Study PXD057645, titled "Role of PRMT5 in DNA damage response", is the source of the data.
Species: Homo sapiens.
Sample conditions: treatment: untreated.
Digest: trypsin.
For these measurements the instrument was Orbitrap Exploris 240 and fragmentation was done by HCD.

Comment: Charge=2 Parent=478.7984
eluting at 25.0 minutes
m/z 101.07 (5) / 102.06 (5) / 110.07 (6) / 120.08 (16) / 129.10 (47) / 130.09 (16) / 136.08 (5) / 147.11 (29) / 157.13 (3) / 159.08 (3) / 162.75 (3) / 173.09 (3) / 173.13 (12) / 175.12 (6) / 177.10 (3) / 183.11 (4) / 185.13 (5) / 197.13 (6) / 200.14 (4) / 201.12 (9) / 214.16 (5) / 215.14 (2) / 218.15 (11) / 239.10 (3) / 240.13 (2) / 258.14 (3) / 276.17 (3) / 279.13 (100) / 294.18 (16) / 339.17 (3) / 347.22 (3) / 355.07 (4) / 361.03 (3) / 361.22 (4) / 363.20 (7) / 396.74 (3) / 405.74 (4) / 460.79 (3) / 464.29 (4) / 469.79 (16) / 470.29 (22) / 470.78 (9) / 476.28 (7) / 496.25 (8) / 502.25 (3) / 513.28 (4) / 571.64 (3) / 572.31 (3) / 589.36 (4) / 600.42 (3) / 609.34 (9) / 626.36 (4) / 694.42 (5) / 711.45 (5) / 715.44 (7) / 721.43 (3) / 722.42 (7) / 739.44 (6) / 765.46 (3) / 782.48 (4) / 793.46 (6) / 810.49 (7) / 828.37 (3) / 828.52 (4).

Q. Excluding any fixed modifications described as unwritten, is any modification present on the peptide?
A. Modifications to report: none.

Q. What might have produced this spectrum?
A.
1) QLDRIIAK, confident, 99%

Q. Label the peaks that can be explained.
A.
101.07 → a1
129.10 → y1-H2O
130.09 → y1-NH3
147.11 → y1
200.14 → y2-H2O
201.12 → y2-NH3
214.16 → a2
218.15 → y2
339.17 → b3-H2O
361.22 → b6-H2O++
396.74 → b7-H2O++
405.74 → b7++
469.79 → precursor-H2O++
470.29 → precursor-NH3++
496.25 → b4-NH3
513.28 → b4
600.42 → y5
609.34 → b5-NH3
626.36 → b5
711.45 → a6
715.44 → y6
721.43 → b6-H2O
722.42 → b6-NH3
739.44 → b6
782.48 → a7
793.46 → b7-NH3
810.49 → b7
828.52 → y7

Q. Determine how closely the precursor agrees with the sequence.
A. Computed m/z 478.7980, giving +0.8 ppm error.

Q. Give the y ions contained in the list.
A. y1, y2, y5, y6 and y7.